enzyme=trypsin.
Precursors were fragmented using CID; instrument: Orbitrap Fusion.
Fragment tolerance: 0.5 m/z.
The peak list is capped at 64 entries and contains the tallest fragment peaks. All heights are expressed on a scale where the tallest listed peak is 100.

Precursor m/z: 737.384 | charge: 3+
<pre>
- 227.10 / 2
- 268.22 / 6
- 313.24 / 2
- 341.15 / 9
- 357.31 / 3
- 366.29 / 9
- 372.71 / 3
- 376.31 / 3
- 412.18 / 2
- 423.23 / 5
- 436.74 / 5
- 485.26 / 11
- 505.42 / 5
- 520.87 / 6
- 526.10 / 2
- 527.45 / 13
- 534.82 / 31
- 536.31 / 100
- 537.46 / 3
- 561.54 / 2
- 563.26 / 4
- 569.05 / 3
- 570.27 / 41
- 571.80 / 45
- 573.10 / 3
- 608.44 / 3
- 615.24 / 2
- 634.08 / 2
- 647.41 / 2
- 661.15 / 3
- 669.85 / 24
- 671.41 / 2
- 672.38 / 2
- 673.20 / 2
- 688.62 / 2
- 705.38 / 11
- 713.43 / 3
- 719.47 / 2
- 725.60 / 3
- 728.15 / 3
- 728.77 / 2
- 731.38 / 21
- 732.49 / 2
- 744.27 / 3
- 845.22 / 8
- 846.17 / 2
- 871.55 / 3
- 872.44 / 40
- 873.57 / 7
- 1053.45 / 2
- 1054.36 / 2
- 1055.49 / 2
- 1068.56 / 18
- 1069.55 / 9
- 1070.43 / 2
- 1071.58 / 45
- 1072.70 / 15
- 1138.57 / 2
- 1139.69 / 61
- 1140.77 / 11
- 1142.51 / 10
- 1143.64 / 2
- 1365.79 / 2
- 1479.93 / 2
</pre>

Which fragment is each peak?
376.31  y1
505.42  y2
731.38  y4
366.29  y4 2+
423.23  y5 2+
1071.58  y7
536.31  y7 2+
1142.51  y8
571.80  y8 2+
669.85  y10 2+
744.27  b4
872.44  b5
485.26  b6 2+
1068.56  b7
534.82  b7 2+
1139.69  b8
570.27  b8 2+
1365.79  b10
1479.93  b11
713.43  y4-H2O
527.45  y7-H2O 2+
561.54  b8-H2O 2+
732.49  y4 isotope
873.57  b5 isotope
1069.55  b7 isotope
1072.70  y7 isotope
1140.77  b8 isotope
1143.64  y8 isotope

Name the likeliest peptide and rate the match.
  [TMT6plex]-QEQEQPVAPENPEEK[TMT6plex] [99%]